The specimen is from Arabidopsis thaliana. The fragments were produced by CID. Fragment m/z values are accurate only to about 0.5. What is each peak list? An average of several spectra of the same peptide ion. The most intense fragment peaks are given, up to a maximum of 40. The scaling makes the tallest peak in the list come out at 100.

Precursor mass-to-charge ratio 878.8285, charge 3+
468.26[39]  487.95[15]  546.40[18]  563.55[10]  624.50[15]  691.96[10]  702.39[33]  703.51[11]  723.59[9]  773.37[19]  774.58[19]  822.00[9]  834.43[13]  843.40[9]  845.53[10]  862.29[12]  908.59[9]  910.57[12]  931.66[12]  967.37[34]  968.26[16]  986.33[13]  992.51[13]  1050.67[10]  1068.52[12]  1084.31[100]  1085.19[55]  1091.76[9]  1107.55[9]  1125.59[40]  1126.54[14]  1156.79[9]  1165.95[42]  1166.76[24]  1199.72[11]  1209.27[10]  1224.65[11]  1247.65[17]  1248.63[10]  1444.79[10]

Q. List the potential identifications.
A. (+304.21)-YPVAVTGVVGYVGTGHAPFVALR
Match probability: 0.99

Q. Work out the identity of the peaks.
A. 468.26 [b1], 546.40 [b8^2+], 563.55 [y11^2+], 624.50 [b10^2+], 702.39 [y6], 703.51 [y6 isotope], 773.37 [y7], 822.00 [y16^2+], 834.43 [b5 or b14^2+], 910.57 [y8], 931.66 [b16^2+], 967.37 [y9 or b17^2+], 986.33 [y20^2+], 992.51 [b7], 1068.52 [y10], 1084.31 [y22^2+], 1107.55 [y11-H2O], 1125.59 [y11], 1126.54 [y11 isotope], 1224.65 [y12], 1247.65 [b10], 1248.63 [b10 isotope], 1444.79 [y14]